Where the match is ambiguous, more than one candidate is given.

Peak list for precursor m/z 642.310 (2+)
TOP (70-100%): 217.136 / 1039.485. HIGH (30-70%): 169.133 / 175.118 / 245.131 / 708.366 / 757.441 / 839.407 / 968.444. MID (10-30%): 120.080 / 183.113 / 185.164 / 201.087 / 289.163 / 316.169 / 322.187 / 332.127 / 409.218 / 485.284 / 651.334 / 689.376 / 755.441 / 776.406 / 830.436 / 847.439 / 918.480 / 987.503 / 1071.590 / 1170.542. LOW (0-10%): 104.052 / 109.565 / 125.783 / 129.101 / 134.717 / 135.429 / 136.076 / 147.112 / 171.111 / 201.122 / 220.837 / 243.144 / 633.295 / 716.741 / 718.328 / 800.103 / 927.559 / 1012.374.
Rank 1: LMAEMGLESFR
Reliability: near certain
Modifications: none
Molecular formula: C55H90N14O17S2
Share of listed intensity explained: 54%
Bond coverage: 7 of 10
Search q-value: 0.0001
Neutral mass: 1282.605 Da
Order not shown by the fragments: L1-M2, G6-E8
Interpreted peaks: y9 1039.485, a2 217.136, y7 839.407, y6 708.366, y1 175.118, b2 245.131, y8 968.444, F immonium 120.080, y2 322.187, y3 409.218, int(AE) 201.087, b3 316.169, int(MAE) 332.127, precursor-H2O++ 633.295, int(GL) 171.111, M immonium 104.052

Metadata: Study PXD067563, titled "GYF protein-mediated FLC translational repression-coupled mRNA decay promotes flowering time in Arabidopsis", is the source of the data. Sample from Arabidopsis thaliana. Sample details: material: seedlings; time: 1 week old; genotype: wild type; treatment: GFP-Trap pull-down; extract: GFP-Trap immunoprecipitate, on-bead digest. Protein cleavage by trypsin. Fragmentation by HCD; spectra measured on Orbitrap Eclipse.